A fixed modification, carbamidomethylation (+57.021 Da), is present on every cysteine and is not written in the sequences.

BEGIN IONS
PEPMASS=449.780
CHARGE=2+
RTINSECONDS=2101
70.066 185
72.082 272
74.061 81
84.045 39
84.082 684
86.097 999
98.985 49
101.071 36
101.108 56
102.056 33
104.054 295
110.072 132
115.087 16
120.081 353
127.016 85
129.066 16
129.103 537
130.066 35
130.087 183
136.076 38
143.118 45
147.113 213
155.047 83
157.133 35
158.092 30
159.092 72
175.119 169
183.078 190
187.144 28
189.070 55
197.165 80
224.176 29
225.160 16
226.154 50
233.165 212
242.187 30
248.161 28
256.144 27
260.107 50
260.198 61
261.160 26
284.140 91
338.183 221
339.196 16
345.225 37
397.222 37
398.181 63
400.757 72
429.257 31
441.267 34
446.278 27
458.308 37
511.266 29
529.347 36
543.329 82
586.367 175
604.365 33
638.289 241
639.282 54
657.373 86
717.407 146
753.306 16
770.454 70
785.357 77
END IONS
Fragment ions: 147.11 is y1 +K | 260.20 is y2 +L | 446.28 is y3 +W | 543.33 is y4 +P | 657.37 is y5 +N | 770.45 is y6 +I | 242.19 is b2 +KI | 129.10 is y1-H2O | 130.09 is y1-NH3 | 224.18 is b2-H2O | 225.16 is b2-NH3 | 101.11 is a1 | 441.27 is precursor-NH3++ | 397.22 is int. PWL | 398.18 is int. NPW | 511.27 is int. INPW | 70.07 is imm P | 84.08 is imm K-NH3 | 86.10 is imm L/I | 159.09 is imm W
Interpretation: KINPWLK [high, 99%]
PTMs: none
Calculated monoisotopic mass: 897.5436 Da
Intensity explained: 47%
Organism: Paracoccus denitrificans
Order not shown by the fragments: none

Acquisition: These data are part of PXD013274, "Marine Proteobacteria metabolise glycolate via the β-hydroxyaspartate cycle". The sample material stems from Paracoccus denitrificans PD1222. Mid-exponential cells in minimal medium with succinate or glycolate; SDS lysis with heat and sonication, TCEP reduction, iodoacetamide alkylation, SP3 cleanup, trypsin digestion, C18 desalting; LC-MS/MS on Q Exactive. The sample: strain: PD1222; material: cells; time: mid-exponential phase; extract: SDS lysate, tryptic peptides (SP3). Proteolysis: trypsin. Mass spectrometer used: Q Exactive.